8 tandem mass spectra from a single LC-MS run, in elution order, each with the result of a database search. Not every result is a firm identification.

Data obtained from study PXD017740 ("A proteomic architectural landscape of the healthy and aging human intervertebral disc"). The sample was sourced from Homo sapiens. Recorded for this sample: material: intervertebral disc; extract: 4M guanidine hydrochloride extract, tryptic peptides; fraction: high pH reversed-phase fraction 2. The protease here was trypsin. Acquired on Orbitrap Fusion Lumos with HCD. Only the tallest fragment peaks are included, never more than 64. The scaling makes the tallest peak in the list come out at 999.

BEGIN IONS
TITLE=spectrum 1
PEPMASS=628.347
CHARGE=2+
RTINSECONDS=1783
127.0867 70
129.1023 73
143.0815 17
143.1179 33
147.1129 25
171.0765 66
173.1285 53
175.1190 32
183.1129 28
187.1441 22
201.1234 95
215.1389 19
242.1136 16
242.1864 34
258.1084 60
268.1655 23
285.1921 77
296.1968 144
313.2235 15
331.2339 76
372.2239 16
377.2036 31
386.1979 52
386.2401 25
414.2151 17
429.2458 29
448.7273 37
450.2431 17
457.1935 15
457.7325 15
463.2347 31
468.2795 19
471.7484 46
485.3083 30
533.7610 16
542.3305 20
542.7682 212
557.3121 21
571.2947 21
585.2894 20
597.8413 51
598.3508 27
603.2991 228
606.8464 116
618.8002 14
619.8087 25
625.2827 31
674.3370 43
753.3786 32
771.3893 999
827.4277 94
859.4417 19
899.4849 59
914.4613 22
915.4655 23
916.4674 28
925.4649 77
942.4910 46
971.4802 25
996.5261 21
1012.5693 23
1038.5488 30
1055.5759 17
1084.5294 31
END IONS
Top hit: VTIK[+43.0058]PAPETEK
Est. probability: 90%
Modified residues: carbamylation on K4
Calculated mass: 1254.6820 Da
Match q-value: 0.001
Taxon: Homo sapiens
Stretches of unproven order: V1-T2, P7-E8, T9-E10
Fragment annotation: 147.1129 is y1 | 377.2036 is y3 | 603.2991 is y5 | 674.3370 is y6 | 771.3893 is y7 | 386.1979 is y7²⁺ | 942.4910 is y8 | 471.7484 is y8²⁺ | 1055.5759 is y9 | 201.1234 is b2 | 485.3083 is b4 | 129.1023 is y1-H2O | 585.2894 is y5-H2O | 753.3786 is y7-H2O | 925.4649 is y8-NH3 | 463.2347 is y8-NH3²⁺ | 1038.5488 is y9-NH3 | 183.1129 is b2-H2O | 296.1968 is b3-H2O | 468.2795 is b4-NH3 | 173.1285 is a2 | 187.1441 is int TI-CO | 215.1389 is int TI | 285.1921 is int IK[+43.0058] | 386.2401 is int TIK[+43.0058] | 457.1935 is int PETE | 625.2827 is int PAPETE

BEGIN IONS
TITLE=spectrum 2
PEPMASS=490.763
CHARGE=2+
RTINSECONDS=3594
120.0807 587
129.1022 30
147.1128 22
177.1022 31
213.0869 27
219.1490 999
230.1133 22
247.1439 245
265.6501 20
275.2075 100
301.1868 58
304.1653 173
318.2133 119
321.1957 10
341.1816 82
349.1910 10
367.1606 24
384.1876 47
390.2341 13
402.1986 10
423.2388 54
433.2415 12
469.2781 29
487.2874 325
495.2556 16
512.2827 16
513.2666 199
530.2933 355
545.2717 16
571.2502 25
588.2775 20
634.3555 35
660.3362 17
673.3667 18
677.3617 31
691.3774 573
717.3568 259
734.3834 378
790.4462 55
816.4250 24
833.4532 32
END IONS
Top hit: FVGFPDK[+43.0058]K
Est. probability: 90%
Modified residues: carbamylation on K7
Calculated mass: 979.5127 Da
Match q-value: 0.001
Taxon: Homo sapiens
Stretches of unproven order: none
Fragment annotation: 147.1128 is y1 | 318.2133 is y2 | 433.2415 is y3 | 530.2933 is y4 | 265.6501 is y4²⁺ | 677.3617 is y5 | 734.3834 is y6 | 833.4532 is y7 | 247.1439 is b2 | 304.1653 is b3 | 129.1022 is y1-H2O | 301.1868 is y2-NH3 | 512.2827 is y4-H2O | 513.2666 is y4-NH3 | 660.3362 is y5-NH3 | 717.3568 is y6-NH3 | 816.4250 is y7-NH3 | 219.1490 is a2 | 213.0869 is int PD | 384.1876 is int PDK[+43.0058] | 120.0807 is immonium F

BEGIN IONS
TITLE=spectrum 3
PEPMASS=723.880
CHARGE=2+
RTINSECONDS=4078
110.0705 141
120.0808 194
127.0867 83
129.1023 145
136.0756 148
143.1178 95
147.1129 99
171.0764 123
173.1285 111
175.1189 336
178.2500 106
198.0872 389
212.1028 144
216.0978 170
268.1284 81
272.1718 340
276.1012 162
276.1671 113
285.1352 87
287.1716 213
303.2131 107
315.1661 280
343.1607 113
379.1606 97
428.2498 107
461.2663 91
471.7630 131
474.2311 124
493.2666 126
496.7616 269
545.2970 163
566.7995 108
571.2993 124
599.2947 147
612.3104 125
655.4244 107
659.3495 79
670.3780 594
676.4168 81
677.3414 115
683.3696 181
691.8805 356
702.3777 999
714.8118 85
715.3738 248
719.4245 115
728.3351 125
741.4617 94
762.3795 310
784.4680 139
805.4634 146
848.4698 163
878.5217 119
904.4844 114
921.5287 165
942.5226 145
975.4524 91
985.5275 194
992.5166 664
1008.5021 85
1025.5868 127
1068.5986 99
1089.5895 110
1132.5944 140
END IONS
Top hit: GSAVFHEIK[+43.0058]M[+15.9949]LR
Est. probability: 90%
Modified residues: carbamylation on K9 and oxidation on M10
Calculated mass: 1445.7449 Da
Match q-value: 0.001
Taxon: Homo sapiens
Stretches of unproven order: G1-A3, I8-L11
Fragment annotation: 175.1189 is y1 | 719.4245 is y5 | 848.4698 is y6 | 985.5275 is y7 | 493.2666 is y7²⁺ | 1132.5944 is y8 | 566.7995 is y8²⁺ | 216.0978 is b3 | 315.1661 is b4 | 599.2947 is b6 | 728.3351 is b7 | 655.4244 is y5-CH4SO | 784.4680 is y6-CH4SO | 921.5287 is y7-CH4SO | 461.2663 is y7-CH4SO²⁺ | 1068.5986 is y8-CH4SO | 198.0872 is b3-H2O | 287.1716 is a4 | 571.2993 is a6 | 691.8805 is precursor-CH4SO²⁺ | 715.3738 is precursor-NH3²⁺ | 110.0705 is immonium H | 120.0808 is immonium F

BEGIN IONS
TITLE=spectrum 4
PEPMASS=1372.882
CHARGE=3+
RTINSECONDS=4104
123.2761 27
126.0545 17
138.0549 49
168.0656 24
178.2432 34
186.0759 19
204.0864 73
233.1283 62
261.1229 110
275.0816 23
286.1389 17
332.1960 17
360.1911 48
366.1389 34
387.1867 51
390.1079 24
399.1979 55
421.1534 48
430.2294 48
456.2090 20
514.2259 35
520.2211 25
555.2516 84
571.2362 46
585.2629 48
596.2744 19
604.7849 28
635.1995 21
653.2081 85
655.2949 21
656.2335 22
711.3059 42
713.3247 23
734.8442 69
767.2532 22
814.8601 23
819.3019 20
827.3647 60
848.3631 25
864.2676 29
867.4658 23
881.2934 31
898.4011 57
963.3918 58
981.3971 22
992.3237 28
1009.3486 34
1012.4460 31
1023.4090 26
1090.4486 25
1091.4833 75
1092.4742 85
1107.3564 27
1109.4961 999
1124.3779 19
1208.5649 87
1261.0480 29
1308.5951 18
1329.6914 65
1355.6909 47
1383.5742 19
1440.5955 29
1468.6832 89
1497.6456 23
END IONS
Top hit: IGDTC[+47.9847]DNNQDIDEDGHQNNLDNC[+57.0215]PYVPNANQADHDK
Est. probability: 85%
Could also be: none of these (prob. 15%)
Modified residues: trioxidation on C5 and carbamidomethylation on C23
Calculated mass: 4115.6366 Da
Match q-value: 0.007
Taxon: Homo sapiens
Stretches of unproven order: I1-D3, C5-D6, D12-D14, G15-N22, P24-Y25, H34-K36
Fragment annotation: 399.1979 is y3 | 514.2259 is y4 | 585.2629 is y5 | 713.3247 is y6 | 827.3647 is y7 | 898.4011 is y8 | 1012.4460 is y9 | 1109.4961 is y10 | 555.2516 is y10²⁺ | 1208.5649 is y11 | 604.7849 is y11²⁺ | 1468.6832 is y13 | 734.8442 is y13²⁺ | 814.8601 is y14²⁺ | 1261.0480 is y22²⁺ | 1440.5955 is y25²⁺ | 286.1389 is b3 | 387.1867 is b4 | 653.2081 is b6 | 767.2532 is b7 | 881.2934 is b8 | 1009.3486 is b9 | 1124.3779 is b10 | 1091.4833 is y10-H2O | 1092.4742 is y10-NH3 | 596.2744 is y11-NH3²⁺ | 635.1995 is b6-H2O | 864.2676 is b8-NH3 | 992.3237 is b9-NH3 | 1107.3564 is b10-NH3 | 233.1283 is int PY-CO | 261.1229 is int PY | 275.0816 is int NC[+57.0215] | 360.1911 is int PYV | 390.1079 is int DNC[+57.0215] | 421.1534 is int C[+57.0215]PY | 520.2211 is int C[+57.0215]PYV

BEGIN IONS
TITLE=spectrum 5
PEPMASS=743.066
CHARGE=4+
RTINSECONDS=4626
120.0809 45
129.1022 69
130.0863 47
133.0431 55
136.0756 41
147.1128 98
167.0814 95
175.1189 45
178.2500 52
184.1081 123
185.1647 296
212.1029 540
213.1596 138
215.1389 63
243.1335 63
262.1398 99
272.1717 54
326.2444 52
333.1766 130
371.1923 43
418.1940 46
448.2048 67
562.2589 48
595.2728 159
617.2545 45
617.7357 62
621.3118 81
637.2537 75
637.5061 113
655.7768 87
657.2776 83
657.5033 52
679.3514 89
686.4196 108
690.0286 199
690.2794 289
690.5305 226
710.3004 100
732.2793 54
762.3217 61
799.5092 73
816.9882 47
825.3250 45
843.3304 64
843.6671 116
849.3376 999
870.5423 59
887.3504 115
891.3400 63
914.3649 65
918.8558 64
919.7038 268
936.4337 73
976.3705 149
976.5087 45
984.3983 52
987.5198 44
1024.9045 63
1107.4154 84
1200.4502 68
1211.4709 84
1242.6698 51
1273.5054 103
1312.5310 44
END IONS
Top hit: LVPNPGQEDADRDGVGDVC[+57.0215]QDDFDADK with a sodium ion in place of a proton (+21.982 Da) (unlocalised)
Est. probability: 40%
Could also be: none of these (prob. 60%)
Fragment annotation: 147.1128 is y1 | 262.1398 is y2 | 333.1766 is y3 | 448.2048 is y4 | 595.2728 is y5 | 710.3004 is y6 | 617.7357 is y10²⁺ | 816.9882 is y22³⁺ | 1273.5054 is y23²⁺ | 849.3376 is y23³⁺ | 887.3504 is y24³⁺ | 919.7038 is y25³⁺ | 690.0286 is y25⁴⁺ | 213.1596 is b2 | 129.1022 is y1-H2O | 130.0863 is y1-NH3 | 185.1647 is a2 | 371.1923 is int VGDV | 120.0809 is immonium F | 133.0431 is immonium C(cam) | 690.2794 is y25⁴⁺ 13C | 690.5305 is y25⁴⁺ 13C2

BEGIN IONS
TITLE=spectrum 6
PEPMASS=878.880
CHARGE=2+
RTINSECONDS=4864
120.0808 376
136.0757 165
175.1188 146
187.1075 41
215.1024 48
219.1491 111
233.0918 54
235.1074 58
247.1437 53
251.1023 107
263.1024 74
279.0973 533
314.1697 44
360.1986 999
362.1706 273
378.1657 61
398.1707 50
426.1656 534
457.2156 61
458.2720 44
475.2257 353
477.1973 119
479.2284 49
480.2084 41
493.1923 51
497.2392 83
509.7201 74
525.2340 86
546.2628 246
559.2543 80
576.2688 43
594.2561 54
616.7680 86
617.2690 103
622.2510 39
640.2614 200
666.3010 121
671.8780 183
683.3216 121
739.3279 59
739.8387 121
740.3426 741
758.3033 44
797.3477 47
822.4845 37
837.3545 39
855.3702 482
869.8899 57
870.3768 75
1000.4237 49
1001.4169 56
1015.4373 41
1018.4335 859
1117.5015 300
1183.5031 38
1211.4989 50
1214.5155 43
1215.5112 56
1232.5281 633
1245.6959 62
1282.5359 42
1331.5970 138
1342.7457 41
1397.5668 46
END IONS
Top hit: YDFVDVYN[+0.9840]GHAN[+0.9840]GQR
Est. probability: 99%
Modified residues: deamidation on N8 and deamidation on N12
Calculated mass: 1755.7489 Da
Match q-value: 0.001
Taxon: Homo sapiens
Stretches of unproven order: G13-Q14
Fragment annotation: 175.1188 is y1 | 360.1986 is y3 | 475.2257 is y4 | 546.2628 is y5 | 683.3216 is y6 | 740.3426 is y7 | 855.3702 is y8 | 1018.4335 is y9 | 509.7201 is y9²⁺ | 1117.5015 is y10 | 559.2543 is y10²⁺ | 1232.5281 is y11 | 616.7680 is y11²⁺ | 1331.5970 is y12 | 666.3010 is y12²⁺ | 739.8387 is y13²⁺ | 797.3477 is y14²⁺ | 279.0973 is b2 | 426.1656 is b3 | 525.2340 is b4 | 640.2614 is b5 | 739.3279 is b6 | 1211.4989 is b10 | 1282.5359 is b11 | 1397.5668 is b12 | 457.2156 is y4-H2O | 1214.5155 is y11-H2O | 1215.5112 is y11-NH3 | 622.2510 is b5-H2O | 251.1023 is a2 | 398.1707 is a3 | 497.2392 is a4 | 1183.5031 is a10 | 187.1075 is int VD-CO | 215.1024 is int VD | 219.1491 is int FV-CO | 235.1074 is int DF-CO | 247.1437 is int FV | 263.1024 is int DF | 314.1697 is int VDV | 362.1706 is int DFV | 378.1657 is int DVY | 477.1973 is int DFVD | 493.1923 is int DVYN[+0.9840] | 120.0808 is immonium F | 136.0757 is immonium Y | 617.2690 is y11²⁺ 13C

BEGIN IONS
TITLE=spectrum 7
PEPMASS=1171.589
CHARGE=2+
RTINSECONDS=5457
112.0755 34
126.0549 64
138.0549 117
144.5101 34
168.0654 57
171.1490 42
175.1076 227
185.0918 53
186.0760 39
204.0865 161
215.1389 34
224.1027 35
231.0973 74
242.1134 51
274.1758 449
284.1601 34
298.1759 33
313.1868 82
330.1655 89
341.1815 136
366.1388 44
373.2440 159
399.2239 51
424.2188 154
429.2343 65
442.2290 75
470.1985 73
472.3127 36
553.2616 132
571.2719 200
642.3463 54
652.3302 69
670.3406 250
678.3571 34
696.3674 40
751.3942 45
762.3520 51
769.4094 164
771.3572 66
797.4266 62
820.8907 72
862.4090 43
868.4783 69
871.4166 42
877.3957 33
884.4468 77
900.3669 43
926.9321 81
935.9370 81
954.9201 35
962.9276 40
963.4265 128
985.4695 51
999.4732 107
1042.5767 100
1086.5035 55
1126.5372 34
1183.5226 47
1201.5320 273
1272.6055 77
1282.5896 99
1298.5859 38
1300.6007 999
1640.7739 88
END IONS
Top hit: no reliable match

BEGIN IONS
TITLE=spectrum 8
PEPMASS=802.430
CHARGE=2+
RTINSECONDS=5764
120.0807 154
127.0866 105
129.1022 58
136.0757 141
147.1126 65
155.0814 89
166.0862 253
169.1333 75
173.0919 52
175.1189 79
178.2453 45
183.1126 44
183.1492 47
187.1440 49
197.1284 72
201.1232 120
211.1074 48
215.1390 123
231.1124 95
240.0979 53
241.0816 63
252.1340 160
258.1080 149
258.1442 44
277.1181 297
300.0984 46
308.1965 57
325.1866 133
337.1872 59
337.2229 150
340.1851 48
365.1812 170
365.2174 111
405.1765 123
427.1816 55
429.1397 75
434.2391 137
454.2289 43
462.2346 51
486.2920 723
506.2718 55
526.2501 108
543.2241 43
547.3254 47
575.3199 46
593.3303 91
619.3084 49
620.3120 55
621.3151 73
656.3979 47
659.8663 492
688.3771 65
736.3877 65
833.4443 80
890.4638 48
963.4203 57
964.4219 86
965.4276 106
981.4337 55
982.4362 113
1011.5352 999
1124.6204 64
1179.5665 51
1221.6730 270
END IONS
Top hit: EVGPPLPQ[+0.9840]EAVPLQ[+0.9840]K
Est. probability: 95%
Modified residues: deamidation on Q8 and deamidation on Q14
Calculated mass: 1602.8505 Da
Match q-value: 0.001
Taxon: Homo sapiens
Stretches of unproven order: E1-V2, P7-E9, A10-V11, P12-Q14
Fragment annotation: 147.1126 is y1 | 486.2920 is y4 | 656.3979 is y6 | 1011.5352 is y9 | 506.2718 is y9²⁺ | 1124.6204 is y10 | 1221.6730 is y11 | 659.8663 is y12²⁺ | 688.3771 is y13²⁺ | 593.3303 is b6 | 129.1022 is y1-H2O | 211.1074 is b2-H2O | 365.1812 is b4-H2O | 462.2346 is b5-H2O | 575.3199 is b6-H2O | 201.1232 is a2 | 258.1442 is a3 | 127.0866 is int GP-CO | 155.0814 is int GP | 169.1333 is int VP-CO | 197.1284 is int VP | 252.1340 is int GPP | 308.1965 is int PPL | 340.1851 is int LPQ[+0.9840] | 365.2174 is int GPPL | 427.1816 is int PQ[+0.9840]EA | 526.2501 is int PQ[+0.9840]EAV